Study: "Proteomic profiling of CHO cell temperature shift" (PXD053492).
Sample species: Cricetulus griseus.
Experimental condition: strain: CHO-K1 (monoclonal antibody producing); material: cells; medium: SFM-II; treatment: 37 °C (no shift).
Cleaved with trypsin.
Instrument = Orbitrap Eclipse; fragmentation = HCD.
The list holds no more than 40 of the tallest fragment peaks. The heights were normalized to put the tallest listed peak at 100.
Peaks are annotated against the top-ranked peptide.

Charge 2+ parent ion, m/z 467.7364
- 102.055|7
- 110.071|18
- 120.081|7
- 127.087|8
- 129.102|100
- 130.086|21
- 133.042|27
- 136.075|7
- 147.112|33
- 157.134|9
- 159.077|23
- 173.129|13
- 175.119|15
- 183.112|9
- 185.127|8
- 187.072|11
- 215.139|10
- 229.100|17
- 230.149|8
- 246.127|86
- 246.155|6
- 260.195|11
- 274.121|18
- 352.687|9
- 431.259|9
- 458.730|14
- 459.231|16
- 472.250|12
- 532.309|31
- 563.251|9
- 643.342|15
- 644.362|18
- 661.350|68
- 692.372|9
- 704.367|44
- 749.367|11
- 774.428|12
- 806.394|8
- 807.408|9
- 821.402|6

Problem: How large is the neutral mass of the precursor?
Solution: Mass (neutral) 933.458 Da, computed as (m/z − 1.00728) × 2.

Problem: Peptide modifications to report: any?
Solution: Yes. Present: carbamidomethylation on C1.

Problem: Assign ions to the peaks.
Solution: 147.112 [y1], 260.195 [y2], 431.259 [y4], 532.309 [y5], 661.350 [y6], 774.428 [y7], 274.121 [b2], 129.102 [y1-H2O], 130.086 [y1-NH3], 643.342 [y6-H2O], 133.042 [a1], 246.127 [a2], 458.730 [prec-H2O++], 159.077 [int. TG], 102.055 [imm(E)], 459.231 [prec-H2O++ isotope]

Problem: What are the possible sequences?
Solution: C[Carbamidomethyl]LETGNLK
Conf.: 0.99

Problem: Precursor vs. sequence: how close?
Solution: Against the calculated m/z of 467.7368, the error is -0.8 ppm.

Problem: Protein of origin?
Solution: Dehydrogenase/reductase 7 (LOC100752553, G3IAP8), residues 94 to 101; it is shared, with other genes numbering 1.

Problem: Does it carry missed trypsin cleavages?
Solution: No.